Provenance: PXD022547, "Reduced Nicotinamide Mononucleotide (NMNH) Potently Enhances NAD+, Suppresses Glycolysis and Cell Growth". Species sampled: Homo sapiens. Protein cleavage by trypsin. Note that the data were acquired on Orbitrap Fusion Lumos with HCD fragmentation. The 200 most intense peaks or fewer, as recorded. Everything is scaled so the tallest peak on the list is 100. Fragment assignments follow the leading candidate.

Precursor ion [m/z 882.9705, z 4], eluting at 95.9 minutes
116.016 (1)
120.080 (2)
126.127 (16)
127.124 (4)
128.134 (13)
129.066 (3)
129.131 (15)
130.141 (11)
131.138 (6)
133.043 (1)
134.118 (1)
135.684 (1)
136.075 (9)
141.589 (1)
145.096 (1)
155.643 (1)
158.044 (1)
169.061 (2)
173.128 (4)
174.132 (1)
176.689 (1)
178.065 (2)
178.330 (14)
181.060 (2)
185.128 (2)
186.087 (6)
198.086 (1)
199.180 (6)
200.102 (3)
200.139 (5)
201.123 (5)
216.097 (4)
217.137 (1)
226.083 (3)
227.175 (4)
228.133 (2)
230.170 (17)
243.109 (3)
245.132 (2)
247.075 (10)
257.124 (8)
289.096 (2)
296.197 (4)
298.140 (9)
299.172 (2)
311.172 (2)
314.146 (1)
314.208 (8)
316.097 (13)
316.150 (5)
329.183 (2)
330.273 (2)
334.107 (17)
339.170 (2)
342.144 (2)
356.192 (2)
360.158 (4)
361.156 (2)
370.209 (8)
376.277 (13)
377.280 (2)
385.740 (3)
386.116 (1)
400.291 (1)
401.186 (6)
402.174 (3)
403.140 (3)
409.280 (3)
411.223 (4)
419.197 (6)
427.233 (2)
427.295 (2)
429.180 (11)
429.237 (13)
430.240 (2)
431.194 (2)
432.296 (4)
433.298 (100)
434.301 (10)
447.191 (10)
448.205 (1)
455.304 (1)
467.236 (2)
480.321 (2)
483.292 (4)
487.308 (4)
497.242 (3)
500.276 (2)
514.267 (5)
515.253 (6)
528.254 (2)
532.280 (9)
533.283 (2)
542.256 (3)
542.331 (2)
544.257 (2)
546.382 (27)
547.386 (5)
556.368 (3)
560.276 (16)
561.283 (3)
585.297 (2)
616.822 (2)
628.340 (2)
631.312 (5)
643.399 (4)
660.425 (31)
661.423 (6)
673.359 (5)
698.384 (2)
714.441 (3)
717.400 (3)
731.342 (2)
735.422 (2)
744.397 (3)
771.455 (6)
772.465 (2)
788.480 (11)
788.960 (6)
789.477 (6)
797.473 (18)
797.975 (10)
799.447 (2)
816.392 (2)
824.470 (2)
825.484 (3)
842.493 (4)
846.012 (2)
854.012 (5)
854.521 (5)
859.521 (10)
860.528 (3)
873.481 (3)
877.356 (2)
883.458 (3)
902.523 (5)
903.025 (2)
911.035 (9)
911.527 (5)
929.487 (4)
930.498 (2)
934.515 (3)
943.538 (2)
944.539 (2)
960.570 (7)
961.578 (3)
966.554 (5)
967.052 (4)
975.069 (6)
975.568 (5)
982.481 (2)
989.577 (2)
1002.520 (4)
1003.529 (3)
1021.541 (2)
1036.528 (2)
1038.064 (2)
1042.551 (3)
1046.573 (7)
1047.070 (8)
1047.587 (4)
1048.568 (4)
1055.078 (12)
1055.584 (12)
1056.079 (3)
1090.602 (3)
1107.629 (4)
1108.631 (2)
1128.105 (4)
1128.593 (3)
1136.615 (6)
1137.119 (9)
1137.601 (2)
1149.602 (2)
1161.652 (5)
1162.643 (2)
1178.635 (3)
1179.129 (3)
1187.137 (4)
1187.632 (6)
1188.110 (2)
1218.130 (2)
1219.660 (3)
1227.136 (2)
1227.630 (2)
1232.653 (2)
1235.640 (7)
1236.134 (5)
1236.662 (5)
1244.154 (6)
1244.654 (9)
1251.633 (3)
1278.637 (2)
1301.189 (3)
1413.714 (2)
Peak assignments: y1 +K[TMT6plex] 376.277; y2 +G 433.298; y3 +L 546.382; y4 +N 660.425; y5 +Q 788.480; y6 +A 859.521; y7 +T 960.570; y8 +F 1107.629; y10++ +K[TMT6plex]E 797.473; y11++ +I 854.012; y12++ +N 911.035; y13++ +Q 975.069; y14++ +C[Carbamidomethyl] 1055.078; y15++ +Y 1136.615; y16++ +T 1187.137; y17++ +N 1244.154; b2 +MD 247.075; b3 +S 334.107; b4 +L 447.191; b5 +L 560.276; b6 +I 673.359; b7 +A 744.397; b10 +GQI 1042.551; y4-NH3 643.399; y5-NH3 771.455; y6-NH3 842.493; y7-NH3 943.538; y8-NH3 1090.602; y9-NH3 1219.660; y10-NH3++ 788.960; y12-NH3++ 902.523; y13-NH3++ 966.554; y14-NH3++ 1046.573; y15-NH3++ 1128.105; y17-NH3++ 1235.640; b3-H2O 316.097; b4-H2O 429.180; a4 419.197; a5 532.280; int(AG) 129.066; int(SL-CO) 173.128; int(IA) 185.128; int(GQ) 186.087; int(NT-H2O) 198.086; int(LL-CO) 199.180; int(AQ) 200.102; int(IN-CO) 200.139; int(SL) 201.123; int(NT) 216.097; int(LL) 227.175; int(IN) 228.133; int(QN) 243.109; int(AGQ) 257.124; int(C[Carbamidomethyl]Q) 289.096; int(SLL-H2O) 296.197; int(DSL-H2O) 298.140; int(GQI) 299.172; int(INT-H2O) 311.172; int(AQN) 314.146; int(SLL) 314.208; int(DSL) 316.150; int(INT) 329.183; int(QIN) 356.192; int(IAGQ) 370.209; int(C[Carbamidomethyl]QN) 403.140; int(AQNL) 427.233; int(SLLI) 427.295; int(DSLL) 429.237; int(K[TMT6plex]E) 487.308; int(K[TMT6plex]EFT) 735.422; imm F 120.080; imm C(cam) 133.043; imm Y 136.075; cleaved tag 230.170; reporter ion 126.127; reporter ion 127.124; reporter ion 128.134; reporter ion 129.131; reporter ion 130.141; reporter ion 131.138; int(SL-CO) iso1 174.132; y1 iso1 377.280; int(DSLL) iso1 430.240; y2 iso1 434.301; a5 iso1 533.283; y3 iso1 547.386; b5 iso1 561.283; y4 iso1 661.423; y5-NH3 iso1 772.465; y5 iso1 789.477; y10++ iso1 797.975; y11++ iso1 854.521; y6 iso1 860.528; y12-NH3++ iso1 903.025; y7-NH3 iso1 944.539; y7 iso1 961.578; y13-NH3++ iso1 967.052; y13++ iso1 975.568; y14-NH3++ iso1 1047.070; y14++ iso1 1055.584; y14++ iso2 1056.079; y8 iso1 1108.631; y15++ iso1 1137.119; y16++ iso1 1187.632; y17-NH3++ iso1 1236.134; y17++ iso1 1244.654
Ranking:
* MDSLLIAGQINTYC[Carbamidomethyl]QNIK[TMT6plex]EFTAQNLGK[TMT6plex], 99%
Mods: carbamidomethylation on C14, a TMT 6/10/11-plex tag on K18 and a TMT 6/10/11-plex tag on K27; Chemical formula: C149[13C]8H256N38[15N]2O47S2; Calculated mass: 3527.8522 Da; Matched intensity: 77%; Bond coverage: 22 of 26; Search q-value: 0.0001; Order not shown by the fragments: M1-D2, G8-I10, K18-E19